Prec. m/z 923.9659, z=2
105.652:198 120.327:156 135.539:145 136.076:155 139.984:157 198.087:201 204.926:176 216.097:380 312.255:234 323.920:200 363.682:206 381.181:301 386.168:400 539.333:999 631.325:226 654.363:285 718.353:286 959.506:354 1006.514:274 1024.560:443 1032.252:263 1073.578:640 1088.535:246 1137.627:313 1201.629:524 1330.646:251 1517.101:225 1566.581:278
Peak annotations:
| m/z | ion |
|---|---|
| 381.181 | y3 |
| 386.168 | b4-H2O |
| 631.325 | y5 |
| 718.353 | y6 |
| 959.506 | y8 |
| 1088.535 | y9 |
| 1137.627 | y10-CH4SO |
| 1201.629 | y10 |
| 1330.646 | y11 |
Suggested sequence: TSQSLEIELQSHLSM(ox)K (0.90)
Modified residues: oxidation on M15
Elemental formula: C77H131N21O29S
Error: +1.6 ppm
Matched intensity: 34%
Cleavages seen: 7 of 15
Source protein: Keratin, type I cytoskeletal 20 (KRT20, P35900)
Taxon: Homo sapiens
Observed mass: 1845.917 Da

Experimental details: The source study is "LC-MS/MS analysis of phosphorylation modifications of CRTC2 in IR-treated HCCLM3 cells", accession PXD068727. Sample: Homo sapiens. The study sought interaction partners and phosphorylation sites of CRTC2 after DNA damage. Conditions of this sample: strain: HCCLM3; material: cells; treatment: ionizing irradiation; extract: CRTC2 pull-down, tryptic digest. Protease for the digest: trypsin. The spectra come from Orbitrap Eclipse, and fragmentation was by HCD.